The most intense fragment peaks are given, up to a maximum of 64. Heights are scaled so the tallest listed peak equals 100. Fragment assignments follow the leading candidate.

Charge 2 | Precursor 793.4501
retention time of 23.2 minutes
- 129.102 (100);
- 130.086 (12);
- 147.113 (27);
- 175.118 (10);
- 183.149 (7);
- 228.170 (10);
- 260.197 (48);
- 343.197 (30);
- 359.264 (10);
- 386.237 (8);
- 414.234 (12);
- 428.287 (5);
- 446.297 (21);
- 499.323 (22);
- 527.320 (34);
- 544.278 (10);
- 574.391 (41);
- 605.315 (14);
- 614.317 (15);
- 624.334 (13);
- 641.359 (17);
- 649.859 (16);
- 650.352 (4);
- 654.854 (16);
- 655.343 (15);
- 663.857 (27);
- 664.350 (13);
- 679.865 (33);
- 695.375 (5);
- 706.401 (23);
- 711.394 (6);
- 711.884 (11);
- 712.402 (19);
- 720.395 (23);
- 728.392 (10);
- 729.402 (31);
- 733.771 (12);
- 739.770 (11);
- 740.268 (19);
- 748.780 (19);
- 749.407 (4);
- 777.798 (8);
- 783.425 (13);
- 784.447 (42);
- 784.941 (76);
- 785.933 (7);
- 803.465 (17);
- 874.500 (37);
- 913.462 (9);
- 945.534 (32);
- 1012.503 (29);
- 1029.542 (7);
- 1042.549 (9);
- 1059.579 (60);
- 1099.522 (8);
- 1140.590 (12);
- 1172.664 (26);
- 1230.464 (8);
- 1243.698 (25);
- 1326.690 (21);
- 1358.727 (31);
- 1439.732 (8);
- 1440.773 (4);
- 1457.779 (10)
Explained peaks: 147.113 [y1], 260.197 [y2], 359.264 [y3], 446.297 [y4], 574.391 [y5], 803.465 [y7], 874.500 [y8], 945.534 [y9], 1059.579 [y10], 1172.664 [y11], 1243.698 [y12], 1358.727 [y13], 679.865 [y13++], 1457.779 [y14], 729.402 [y14++], 228.170 [b2], 343.197 [b3], 414.234 [b4], 527.320 [b5], 641.359 [b6], 712.402 [b7], 1012.503 [b10], 1140.590 [b11], 614.317 [b12++], 1326.690 [b13], 663.857 [b13++], 720.395 [b14++], 129.102 [y1-H2O], 130.086 [y1-NH3], 428.287 [y4-H2O], 1042.549 [y10-NH3], 1440.773 [y14-NH3], 624.334 [b6-NH3], 695.375 [b7-NH3], 605.315 [b12-H2O++], 654.854 [b13-H2O++], 655.343 [b13-NH3++], 711.394 [b14-H2O++], 711.884 [b14-NH3++], 386.237 [a4], 499.323 [a5], 784.447 [precursor-H2O++], 784.941 [precursor-NH3++]
Proposed sequence: KVDALNAANDKSVIK - firm, 99%
Modified residues: none
Elemental formula: C68H120N20O23
Precursor mass error: +1.3 ppm
Measured neutral mass: 1584.886 Da

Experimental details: The sample was digested using trypsin.